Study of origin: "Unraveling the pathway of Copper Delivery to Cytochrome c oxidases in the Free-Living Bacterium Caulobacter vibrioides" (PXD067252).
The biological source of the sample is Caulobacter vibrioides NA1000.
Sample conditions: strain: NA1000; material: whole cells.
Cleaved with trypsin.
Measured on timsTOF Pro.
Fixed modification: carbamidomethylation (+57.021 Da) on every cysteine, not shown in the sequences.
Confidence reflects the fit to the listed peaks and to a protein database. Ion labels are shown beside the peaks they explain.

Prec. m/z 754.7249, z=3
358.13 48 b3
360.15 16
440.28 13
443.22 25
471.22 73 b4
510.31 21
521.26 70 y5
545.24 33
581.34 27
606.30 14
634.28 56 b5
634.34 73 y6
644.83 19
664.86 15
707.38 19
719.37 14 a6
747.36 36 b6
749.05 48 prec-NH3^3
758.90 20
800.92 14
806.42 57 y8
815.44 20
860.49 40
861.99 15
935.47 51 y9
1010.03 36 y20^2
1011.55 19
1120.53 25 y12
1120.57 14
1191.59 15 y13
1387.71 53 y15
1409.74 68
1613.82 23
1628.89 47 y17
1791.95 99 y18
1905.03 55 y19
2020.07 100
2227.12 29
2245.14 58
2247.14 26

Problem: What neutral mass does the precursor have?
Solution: 2261.153 Da, which is the difference m/z − 1.00728 multiplied by 3.

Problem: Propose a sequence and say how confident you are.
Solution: DQNLYIKPVAGGAETALTTDGK (99%)

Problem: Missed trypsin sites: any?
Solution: There are none.